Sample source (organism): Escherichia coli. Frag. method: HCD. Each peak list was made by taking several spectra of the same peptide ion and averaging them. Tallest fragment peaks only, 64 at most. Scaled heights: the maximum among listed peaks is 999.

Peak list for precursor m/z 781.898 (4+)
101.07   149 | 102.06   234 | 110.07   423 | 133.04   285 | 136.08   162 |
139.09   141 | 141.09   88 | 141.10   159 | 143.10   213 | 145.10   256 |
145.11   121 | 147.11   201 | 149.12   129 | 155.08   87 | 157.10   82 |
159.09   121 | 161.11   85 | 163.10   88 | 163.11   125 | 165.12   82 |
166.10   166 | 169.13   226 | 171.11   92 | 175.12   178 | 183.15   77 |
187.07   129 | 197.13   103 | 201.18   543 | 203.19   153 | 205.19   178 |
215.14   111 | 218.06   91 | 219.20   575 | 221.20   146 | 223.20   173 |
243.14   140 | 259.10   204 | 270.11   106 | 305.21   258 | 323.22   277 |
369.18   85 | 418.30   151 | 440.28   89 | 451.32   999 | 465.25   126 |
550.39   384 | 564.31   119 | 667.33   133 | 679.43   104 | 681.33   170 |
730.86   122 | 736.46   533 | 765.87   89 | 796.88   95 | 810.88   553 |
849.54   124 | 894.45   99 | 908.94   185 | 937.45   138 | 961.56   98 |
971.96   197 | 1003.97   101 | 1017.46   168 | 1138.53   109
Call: [iTRAQ8plex]-C[Carbamidomethyl]VGC[Carbamidomethyl]LLC[Carbamidomethyl]GHVC[Carbamidomethyl]PVGC[Carbamidomethyl]IELGEVK[iTRAQ8plex]
Probability correct: 99%
Modified residues: an iTRAQ 8-plex tag on the N-terminus, carbamidomethylation on C1, carbamidomethylation on C4, carbamidomethylation on C7, carbamidomethylation on C11, carbamidomethylation on C15 and an iTRAQ 8-plex tag on K22
Calculated monoisotopic mass: 3123.5621 Da
Explained intensity: 42%
Bonds covered: 13 of 21
From protein: NAD-dependent dihydropyrimidine dehydrogenase subunit PreA (preA, P25889)
Identified fragments: 451.32: y(1), 810.88: b(11)²⁺, 736.46: y(4), 110.07: immonium H, 550.39: y(2), 133.04: immonium C(cam), 305.21: tag ion, 102.06: immonium E, 908.94: b(13)²⁺, 681.33: b(9)²⁺, 1017.46: b(15)²⁺, 937.45: b(14)²⁺, 465.25: b(1), 849.54: y(5), 730.86: b(10)²⁺, 1138.53: b(17)²⁺, 679.43: y(3), 894.45: b(5), 961.56: y(6)-NH3